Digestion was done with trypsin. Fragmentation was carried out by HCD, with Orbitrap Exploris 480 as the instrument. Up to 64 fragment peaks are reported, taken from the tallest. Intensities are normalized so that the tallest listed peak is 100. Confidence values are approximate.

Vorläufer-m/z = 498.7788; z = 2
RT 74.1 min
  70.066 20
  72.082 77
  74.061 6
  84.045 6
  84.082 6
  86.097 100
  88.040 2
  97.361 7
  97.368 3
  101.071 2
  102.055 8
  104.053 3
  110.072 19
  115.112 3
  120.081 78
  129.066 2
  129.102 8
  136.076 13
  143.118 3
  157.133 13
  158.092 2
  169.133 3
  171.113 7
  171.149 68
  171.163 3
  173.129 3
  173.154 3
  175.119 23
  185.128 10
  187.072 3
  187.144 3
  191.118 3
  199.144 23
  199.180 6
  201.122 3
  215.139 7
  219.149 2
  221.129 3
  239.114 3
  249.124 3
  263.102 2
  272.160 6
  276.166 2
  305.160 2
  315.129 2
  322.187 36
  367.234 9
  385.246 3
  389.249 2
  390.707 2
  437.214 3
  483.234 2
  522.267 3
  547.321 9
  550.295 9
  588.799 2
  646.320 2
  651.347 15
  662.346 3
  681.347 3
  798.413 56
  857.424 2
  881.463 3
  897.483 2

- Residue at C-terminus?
  Arginine, R.

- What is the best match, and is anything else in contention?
  VVFTIDFR [99%]

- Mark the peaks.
  imm(L/I): 86.097
imm(F): 120.081
imm(V): 72.082
a2: 171.149
y6: 798.413
y2: 322.187
y1: 175.119
b2: 199.144
y5: 651.347
y4: 550.295
int TI: 215.139
imm(T): 74.061
int FT-CO: 221.129
y3: 437.214
int FT: 249.124
int TI-CO: 187.144
y6-H2O^2: 390.707
y1-NH3: 158.092
y2-NH3: 305.160
y7: 897.483
int DF: 263.102
imm(D): 88.040

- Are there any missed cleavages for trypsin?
  Missed sites: 0.